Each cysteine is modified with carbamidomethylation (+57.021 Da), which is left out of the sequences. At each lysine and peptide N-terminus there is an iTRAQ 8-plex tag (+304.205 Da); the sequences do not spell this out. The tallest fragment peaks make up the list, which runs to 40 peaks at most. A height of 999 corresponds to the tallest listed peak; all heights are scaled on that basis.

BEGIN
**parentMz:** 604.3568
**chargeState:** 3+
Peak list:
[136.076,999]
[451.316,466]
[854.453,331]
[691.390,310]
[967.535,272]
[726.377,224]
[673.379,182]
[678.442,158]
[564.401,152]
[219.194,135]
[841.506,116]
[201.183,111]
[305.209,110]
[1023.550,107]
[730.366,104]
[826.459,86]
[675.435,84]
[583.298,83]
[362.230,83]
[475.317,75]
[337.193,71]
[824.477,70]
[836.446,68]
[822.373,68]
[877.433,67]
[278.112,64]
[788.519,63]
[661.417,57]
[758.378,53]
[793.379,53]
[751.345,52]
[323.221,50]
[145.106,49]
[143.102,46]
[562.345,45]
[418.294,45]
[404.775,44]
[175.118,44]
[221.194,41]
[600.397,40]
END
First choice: VGTLLPTVPDELPR
Reliability: strong, 85%
Mods: only the fixed ones
Molecular formula: C75[13C]7H139N20[15N]O24
Matched intensity: 11%
Bond coverage: 5 of 13
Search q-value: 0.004
Protein's organism: Phaeodactylum tricornutum
Observed mass: 1810.049 Da
Labelled peaks:
- y1, 175.118
- y6, 726.377
- y9, 1023.550
- b3, 562.345
- b4, 675.435
- b5, 788.519

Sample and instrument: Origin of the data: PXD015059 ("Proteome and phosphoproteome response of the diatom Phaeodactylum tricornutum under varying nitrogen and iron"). Organism: Phaeodactylum tricornutum. The sample: material: cells. Enzyme: trypsin. Analysis was carried out on LTQ Orbitrap Velos.